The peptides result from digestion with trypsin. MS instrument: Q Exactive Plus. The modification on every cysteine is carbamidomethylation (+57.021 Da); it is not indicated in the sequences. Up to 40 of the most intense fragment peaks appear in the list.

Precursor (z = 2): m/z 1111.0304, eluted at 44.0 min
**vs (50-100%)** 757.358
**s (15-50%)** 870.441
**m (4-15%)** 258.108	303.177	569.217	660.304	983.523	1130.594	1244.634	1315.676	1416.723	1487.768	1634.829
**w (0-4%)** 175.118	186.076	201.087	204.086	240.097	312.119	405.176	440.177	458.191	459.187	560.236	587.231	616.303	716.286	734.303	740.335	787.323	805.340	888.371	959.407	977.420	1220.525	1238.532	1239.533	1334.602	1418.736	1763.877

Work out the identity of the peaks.
175.118: y1; 201.087: b2; 240.097: internal EQ-H2O; 258.108: internal EQ; 303.177: y2; 312.119: b3-H2O; 405.176: internal QEF; 440.177: b4-H2O; 458.191: b4; 569.217: b5-H2O; 587.231: b5; 660.304: y6; 716.286: b6-H2O; 734.303: b6; 740.335: y7-NH3; 757.358: y7; 787.323: b7-H2O; 805.340: b7; 870.441: y8; 888.371: b8-H2O; 959.407: b9-H2O; 977.420: b9; 983.523: y9; 1130.594: y10; 1220.525: b11-H2O; 1238.532: b11; 1239.533: b11 13C; 1244.634: y11; 1315.676: y12; 1334.602: b12-NH3; 1416.723: y13; 1487.768: y14; 1634.829: y15; 1763.877: y16

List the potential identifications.
EAEQEFATANFLLPGGQDQR, 99%